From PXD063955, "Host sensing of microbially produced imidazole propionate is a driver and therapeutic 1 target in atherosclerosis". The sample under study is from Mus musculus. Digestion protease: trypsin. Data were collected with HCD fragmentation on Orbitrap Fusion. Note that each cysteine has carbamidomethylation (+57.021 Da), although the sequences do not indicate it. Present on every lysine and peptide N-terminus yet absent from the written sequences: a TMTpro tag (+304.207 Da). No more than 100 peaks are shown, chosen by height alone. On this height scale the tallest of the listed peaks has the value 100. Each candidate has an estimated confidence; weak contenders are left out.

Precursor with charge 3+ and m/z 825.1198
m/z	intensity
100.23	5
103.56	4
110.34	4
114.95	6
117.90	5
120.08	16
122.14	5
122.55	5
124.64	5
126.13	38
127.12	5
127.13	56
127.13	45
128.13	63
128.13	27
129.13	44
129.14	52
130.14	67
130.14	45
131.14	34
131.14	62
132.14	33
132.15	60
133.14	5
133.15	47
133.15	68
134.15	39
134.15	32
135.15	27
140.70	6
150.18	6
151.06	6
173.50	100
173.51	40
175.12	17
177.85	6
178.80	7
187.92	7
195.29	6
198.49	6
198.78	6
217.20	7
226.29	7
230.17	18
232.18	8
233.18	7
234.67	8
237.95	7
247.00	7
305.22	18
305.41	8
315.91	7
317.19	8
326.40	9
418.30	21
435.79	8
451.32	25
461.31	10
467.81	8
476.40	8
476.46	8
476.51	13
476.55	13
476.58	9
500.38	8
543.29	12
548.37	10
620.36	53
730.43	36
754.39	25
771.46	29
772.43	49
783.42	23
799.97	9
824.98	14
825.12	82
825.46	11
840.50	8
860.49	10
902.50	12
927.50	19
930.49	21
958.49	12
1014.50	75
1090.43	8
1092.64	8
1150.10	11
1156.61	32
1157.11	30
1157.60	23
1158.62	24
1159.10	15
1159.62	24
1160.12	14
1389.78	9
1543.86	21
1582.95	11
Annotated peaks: 175.12 y1; 317.19 y3; 543.29 y5; 754.39 y7; 1014.50 y9; 1543.86 y11; 772.43 y11²⁺; 927.50 y13²⁺; 418.30 b1; 620.36 b3; 783.42 b4; 930.49 b5; 730.43 b7²⁺; 860.49 b9²⁺; 902.50 a5; 825.12 p³⁺; 840.50 int(YFPK); 120.08 Imm-F; 305.22 cleaved tag; 126.13 reporter ion; 127.12 reporter ion; 127.13 reporter ion; 127.13 reporter ion; 128.13 reporter ion; 128.13 reporter ion; 129.13 reporter ion; 129.14 reporter ion; 130.14 reporter ion; 130.14 reporter ion; 131.14 reporter ion; 131.14 reporter ion; 132.14 reporter ion; 132.15 reporter ion; 133.14 reporter ion; 133.15 reporter ion; 133.15 reporter ion; 134.15 reporter ion; 134.15 reporter ion; 135.15 reporter ion; 825.46 p³⁺ M+1
Top candidate: LSDYFPKPYPNPEAAR - almost certain, 99%
Formula: C103[13C]14H175N23[15N]4O31 | Explained intensity: 66% | Cleavages seen: 9 of 15 | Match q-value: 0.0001 | Protein: Cytochrome c1, heme protein, mitochondrial (Cyc1, Q9D0M3) | Residues: 171-186 | Taxon: Mus musculus | Residues the ladder does not order: S2-D3, P6-K7, P8-Y9, P10-N11, P12-E13